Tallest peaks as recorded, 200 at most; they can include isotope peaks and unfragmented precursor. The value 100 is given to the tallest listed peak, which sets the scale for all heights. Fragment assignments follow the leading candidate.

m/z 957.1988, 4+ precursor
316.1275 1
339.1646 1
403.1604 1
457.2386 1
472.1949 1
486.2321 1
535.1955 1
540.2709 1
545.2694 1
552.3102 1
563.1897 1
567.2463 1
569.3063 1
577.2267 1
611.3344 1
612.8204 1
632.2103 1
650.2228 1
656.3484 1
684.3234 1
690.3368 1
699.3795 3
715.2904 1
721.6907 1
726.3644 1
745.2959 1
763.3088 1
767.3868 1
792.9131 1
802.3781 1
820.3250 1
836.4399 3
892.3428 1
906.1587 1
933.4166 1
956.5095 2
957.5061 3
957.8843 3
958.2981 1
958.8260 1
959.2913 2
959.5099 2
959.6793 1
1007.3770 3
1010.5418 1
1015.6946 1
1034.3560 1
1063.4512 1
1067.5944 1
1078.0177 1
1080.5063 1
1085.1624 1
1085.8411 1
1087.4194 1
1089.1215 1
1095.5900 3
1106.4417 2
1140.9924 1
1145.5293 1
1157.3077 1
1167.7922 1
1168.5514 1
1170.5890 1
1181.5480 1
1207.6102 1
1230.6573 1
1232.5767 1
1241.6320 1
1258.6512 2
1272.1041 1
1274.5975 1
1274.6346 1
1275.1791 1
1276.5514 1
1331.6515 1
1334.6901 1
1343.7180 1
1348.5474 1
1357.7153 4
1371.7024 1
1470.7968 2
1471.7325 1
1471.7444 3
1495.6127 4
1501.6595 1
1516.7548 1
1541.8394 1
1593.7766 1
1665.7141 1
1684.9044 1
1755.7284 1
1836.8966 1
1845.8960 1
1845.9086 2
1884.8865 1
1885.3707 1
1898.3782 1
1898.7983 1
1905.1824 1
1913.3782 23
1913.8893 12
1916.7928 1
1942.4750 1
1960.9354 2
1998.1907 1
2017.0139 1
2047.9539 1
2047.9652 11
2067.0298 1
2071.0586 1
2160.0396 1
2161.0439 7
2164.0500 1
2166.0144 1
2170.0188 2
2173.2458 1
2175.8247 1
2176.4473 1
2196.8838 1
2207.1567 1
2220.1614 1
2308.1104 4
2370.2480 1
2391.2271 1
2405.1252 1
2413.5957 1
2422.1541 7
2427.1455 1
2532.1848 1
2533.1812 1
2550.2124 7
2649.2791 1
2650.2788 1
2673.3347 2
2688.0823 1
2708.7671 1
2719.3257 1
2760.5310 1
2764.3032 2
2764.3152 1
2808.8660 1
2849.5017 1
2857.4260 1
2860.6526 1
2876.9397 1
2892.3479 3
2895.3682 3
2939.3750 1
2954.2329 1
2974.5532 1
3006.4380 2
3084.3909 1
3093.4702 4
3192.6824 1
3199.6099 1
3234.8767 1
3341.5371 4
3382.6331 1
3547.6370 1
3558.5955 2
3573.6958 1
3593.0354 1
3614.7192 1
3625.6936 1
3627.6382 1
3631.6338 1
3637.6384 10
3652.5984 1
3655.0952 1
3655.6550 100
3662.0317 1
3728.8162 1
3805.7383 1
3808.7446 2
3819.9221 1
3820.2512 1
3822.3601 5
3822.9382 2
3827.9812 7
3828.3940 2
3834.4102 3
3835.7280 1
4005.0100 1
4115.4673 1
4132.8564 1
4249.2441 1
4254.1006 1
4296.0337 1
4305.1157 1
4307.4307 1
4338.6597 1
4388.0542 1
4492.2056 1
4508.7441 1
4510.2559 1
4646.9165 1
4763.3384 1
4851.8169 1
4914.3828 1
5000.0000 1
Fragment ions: 3655.6550 y31; 1913.3782 prec^2; 1913.8893 prec^2+i; 2047.9652 y18; 3637.6384 y31-H2O; 2422.1541 y21; 2550.2124 y22; 2161.0439 y19; 2308.1104 y20; 3093.4702 y27; 699.3795 y5; 836.4399 y6; 1471.7444 y13; 1845.9086 y16; 1960.9354 y17; 2764.3032 y24; 3006.4380 y26; 3558.5955 y30; 763.3088 internal-PW[Dioxidation]SC[Carbamidomethyl]SI; 2532.1848 y22-H2O; 933.4166 b8; 1085.1624 y28^3; 2533.1812 y22-H2O+i; 1665.7141 b14; 563.1897 internal-PW[Dioxidation]SC[Carbamidomethyl]; 403.1604 internal-PW[Dioxidation]S; 316.1275 internal-PW[Dioxidation]; 486.2321 b4; 552.3102 y4; 1884.8865 y32^2; 2649.2791 y23; 1334.6901 y12; 792.9131 y14^2; 820.3250 b7; 1276.5514 b11; 715.2904 b6-H2O; 2405.1252 y21-NH3; 650.2228 internal-PW[Dioxidation]SC[Carbamidomethyl]S; 2650.2788 y23+i
Likeliest peptide: GLPW[Dioxidation]SC[Carbamidomethyl]SIEDVQNFLSDC[Carbamidomethyl]TIHDGVAGVHFIYTR
Confidence in the match: highly likely, 85%
Could also be: n/a
Theoretical neutral mass: 3824.7563 Da | Precursor error: +2.6 ppm | Bond coverage: 23 of 32 | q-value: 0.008 | Species: Mus musculus

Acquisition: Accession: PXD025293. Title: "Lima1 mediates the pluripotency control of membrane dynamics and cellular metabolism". Organism(s): Mus musculus. Recorded for this sample: treatment: proximity-dependent biotinylation of Lima1 interactors; extract: anti-biotin antibody enrichment of biotinylated peptides. Proteins were subjected to digestion with trypsin. For these measurements the instrument was timsTOF Pro. Peaks come from MaxQuant's processed lists, in which most multiply charged fragments are given as 1+.